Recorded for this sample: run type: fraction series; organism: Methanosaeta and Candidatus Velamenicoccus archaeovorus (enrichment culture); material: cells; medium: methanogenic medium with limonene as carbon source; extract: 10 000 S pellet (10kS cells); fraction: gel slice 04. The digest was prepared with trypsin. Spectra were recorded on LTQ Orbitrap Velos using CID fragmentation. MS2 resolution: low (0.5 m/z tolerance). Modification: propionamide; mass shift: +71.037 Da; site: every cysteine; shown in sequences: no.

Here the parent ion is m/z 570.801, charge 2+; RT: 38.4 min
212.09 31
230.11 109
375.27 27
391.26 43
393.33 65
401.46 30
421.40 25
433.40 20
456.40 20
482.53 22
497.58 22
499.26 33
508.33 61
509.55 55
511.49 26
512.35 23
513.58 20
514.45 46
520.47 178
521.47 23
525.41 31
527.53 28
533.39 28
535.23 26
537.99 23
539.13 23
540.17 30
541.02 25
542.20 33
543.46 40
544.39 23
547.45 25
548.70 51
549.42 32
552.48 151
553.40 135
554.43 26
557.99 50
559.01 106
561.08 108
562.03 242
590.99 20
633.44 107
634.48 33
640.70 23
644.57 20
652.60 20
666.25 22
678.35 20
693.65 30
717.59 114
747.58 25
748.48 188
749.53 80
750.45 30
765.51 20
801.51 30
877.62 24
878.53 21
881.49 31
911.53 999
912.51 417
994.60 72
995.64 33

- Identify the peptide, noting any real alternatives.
  TKYDLEMLK, 0.99

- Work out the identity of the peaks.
  391.26 y3
633.44 y5
748.48 y6
911.53 y7
230.11 b2
393.33 b3
508.33 b4
750.45 b6
881.49 b7
994.60 b8
375.27 b3-H2O
520.47 y4 or y8²⁺
562.03 precursor-H2O²⁺
634.48 y5 M+1
749.53 y6 M+1
912.51 y7 M+1
995.64 b8 M+1

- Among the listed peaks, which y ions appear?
  y3, y5, y6 and y7.

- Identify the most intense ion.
  m/z: 911.53 | Ion: y7 | Description: the last 7 residues (YDLEMLK), charge 1+